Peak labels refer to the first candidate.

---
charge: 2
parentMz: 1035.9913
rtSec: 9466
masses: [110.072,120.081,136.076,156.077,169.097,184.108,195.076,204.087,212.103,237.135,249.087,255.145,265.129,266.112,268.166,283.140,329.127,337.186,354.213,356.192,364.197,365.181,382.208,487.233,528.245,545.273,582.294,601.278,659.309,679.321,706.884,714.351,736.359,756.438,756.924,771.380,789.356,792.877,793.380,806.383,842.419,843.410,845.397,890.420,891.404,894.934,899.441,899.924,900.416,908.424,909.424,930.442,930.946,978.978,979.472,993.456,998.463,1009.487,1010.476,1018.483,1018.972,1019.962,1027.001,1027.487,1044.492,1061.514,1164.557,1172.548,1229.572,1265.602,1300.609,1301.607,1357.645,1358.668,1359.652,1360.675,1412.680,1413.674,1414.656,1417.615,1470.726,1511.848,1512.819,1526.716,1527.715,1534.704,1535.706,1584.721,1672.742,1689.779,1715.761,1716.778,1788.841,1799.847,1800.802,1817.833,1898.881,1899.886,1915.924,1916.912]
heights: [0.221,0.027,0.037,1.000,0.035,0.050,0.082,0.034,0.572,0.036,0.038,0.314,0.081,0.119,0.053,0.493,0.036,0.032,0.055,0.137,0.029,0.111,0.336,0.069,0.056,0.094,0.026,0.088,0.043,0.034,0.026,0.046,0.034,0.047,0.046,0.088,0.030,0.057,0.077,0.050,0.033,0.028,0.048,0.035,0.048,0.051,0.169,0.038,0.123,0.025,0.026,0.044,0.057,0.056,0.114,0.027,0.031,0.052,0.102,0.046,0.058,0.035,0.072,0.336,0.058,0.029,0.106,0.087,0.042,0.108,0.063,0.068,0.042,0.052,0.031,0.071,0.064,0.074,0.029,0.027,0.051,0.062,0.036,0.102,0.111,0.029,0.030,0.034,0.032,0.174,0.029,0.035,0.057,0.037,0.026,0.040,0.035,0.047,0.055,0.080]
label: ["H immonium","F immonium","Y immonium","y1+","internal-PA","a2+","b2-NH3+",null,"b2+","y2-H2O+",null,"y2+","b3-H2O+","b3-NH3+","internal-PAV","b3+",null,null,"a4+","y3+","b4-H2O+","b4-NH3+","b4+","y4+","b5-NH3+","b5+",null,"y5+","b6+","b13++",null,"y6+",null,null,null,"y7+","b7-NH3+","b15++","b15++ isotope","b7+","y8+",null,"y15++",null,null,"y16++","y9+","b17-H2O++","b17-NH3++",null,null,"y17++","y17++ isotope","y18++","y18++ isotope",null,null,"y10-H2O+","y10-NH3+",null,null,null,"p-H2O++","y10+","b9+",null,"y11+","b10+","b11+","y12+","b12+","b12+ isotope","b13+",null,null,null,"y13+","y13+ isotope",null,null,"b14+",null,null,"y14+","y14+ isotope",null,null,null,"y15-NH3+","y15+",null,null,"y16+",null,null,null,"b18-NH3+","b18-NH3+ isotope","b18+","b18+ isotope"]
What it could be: {"NPAVYNFTHQGAGLNMTVH": 0.99}
Modifications: none | Elemental formula: C91H135N27O27S | Mass error: -2.9 ppm | Share of listed intensity explained: 85% | From protein: Unconventional myosin-Ig (MYO1G, B0I1T2) | Measured neutral mass: 2069.968 Da | Residues whose order the peaks leave open: none

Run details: Origin (species): Homo sapiens. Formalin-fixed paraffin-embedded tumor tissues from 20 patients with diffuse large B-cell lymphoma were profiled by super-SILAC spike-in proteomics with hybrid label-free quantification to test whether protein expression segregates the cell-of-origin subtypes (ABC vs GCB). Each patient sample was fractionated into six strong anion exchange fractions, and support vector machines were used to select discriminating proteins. Sample conditions: material: formalin-fixed paraffin-embedded tumor tissue; clinical group: diffuse large B-cell lymphoma; mixed: patient tumor and super-SILAC cell line standard; extract: tryptic peptides, strong anion exchange fractionation. Spectra were acquired by HCD fragmentation.